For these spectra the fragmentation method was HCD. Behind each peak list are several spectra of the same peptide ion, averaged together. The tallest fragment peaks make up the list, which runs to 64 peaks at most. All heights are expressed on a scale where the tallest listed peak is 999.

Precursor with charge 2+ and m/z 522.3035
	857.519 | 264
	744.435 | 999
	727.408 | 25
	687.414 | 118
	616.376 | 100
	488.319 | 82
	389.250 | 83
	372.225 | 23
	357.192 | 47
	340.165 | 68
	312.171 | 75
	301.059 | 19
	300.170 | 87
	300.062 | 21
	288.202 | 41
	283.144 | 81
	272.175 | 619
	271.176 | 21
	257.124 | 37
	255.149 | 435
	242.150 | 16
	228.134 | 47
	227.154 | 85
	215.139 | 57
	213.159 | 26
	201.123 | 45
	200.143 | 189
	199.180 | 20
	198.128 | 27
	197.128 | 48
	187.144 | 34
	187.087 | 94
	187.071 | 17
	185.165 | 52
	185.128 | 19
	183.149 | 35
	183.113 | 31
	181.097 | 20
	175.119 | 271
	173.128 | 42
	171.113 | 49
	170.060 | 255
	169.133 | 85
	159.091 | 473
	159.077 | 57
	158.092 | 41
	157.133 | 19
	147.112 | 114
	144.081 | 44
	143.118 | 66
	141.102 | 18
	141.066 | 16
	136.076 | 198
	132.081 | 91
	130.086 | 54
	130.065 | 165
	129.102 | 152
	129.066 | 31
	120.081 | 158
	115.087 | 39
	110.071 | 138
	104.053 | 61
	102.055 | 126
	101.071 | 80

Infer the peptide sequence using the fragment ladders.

Given a precursor m/z of 522.3035 and a charge of 2+, the neutral mass equals 1042.592 Da.

The y-ion series, read from the C-terminus, with a start of 19.018 (water plus a proton):
y1 175.119: +156.101 = R
y2 288.202: +113.083 = L/I
y3 389.250: +101.048 = T
y4 488.319: +99.069 = V
y5 616.376: +128.057 = Q
y6 687.414: +71.038 = A
y7 744.435: +57.021 = G
y8 857.519: +113.084 = L/I
The gap from the last y ion to the whole peptide (MH+) is 186.08, which corresponds to W

Beginning at a proton (1.007), read the b ions from the N-terminus:
b2 300.170: +299.163 = perhaps L/I + W (order unknown)
b3 357.192: +57.022 = G

Match: WLGAQVTLR, calculated mass 1042.592 Da. The steps do not tell L from I, so the letters chosen there are not shown by the ladders.

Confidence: 0.99
Fragment annotation: y1 at 175.119; y2 at 288.202; y3 at 389.250; y4 at 488.319; y5 at 616.376; y6 at 687.414; y7 at 744.435; y8 at 857.519; b2 at 300.170; b3 at 357.192; y1-NH3 at 158.092; y2-NH3 at 271.176; y3-NH3 at 372.225; y7-NH3 at 727.408; a2 at 272.175; int. GA at 129.066; int. LG-CO at 143.118; int. LG at 171.113; int. VT-CO at 173.128; int. VT-H2O at 183.113; int. TL-CO at 187.144; int. TL-H2O at 197.128; int. QV-CO at 200.143; int. VT at 201.123; int. TL at 215.139; int. QV at 228.134; int. LGA at 242.150; int. GAQ at 257.124; immonium Q at 101.071; immonium W at 159.091